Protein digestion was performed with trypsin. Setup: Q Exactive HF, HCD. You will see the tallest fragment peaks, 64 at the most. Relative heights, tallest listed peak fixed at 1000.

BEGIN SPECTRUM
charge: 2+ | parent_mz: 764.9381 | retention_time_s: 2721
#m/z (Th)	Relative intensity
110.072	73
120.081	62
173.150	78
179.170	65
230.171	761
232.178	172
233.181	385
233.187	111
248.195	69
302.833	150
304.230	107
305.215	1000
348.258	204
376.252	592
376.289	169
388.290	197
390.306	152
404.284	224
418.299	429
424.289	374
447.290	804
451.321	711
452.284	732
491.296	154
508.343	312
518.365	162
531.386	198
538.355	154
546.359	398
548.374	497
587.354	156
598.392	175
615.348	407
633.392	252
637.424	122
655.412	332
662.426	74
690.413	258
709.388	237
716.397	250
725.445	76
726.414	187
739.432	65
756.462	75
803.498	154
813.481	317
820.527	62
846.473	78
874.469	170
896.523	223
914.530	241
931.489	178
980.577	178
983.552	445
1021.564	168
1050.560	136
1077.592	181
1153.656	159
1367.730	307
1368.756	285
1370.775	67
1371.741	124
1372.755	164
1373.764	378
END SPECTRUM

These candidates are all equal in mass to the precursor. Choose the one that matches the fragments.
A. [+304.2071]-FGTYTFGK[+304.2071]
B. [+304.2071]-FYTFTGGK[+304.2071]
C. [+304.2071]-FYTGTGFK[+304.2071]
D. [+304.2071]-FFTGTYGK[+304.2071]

The answer is C.

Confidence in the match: 0.99
Interpreted peaks: 451.321: y1; 598.392: y2; 655.412: y3; 756.462: y4; 813.481: y5; 914.530: y6; 1077.592: y7; 452.284: b1; 615.348: b2; 716.397: b3; 874.469: b5; 931.489: b6; 739.432: y4-17; 896.523: y6-18; 424.289: a1; 587.354: a2; 846.473: a5; 120.081: F immonium; 305.215: whole tag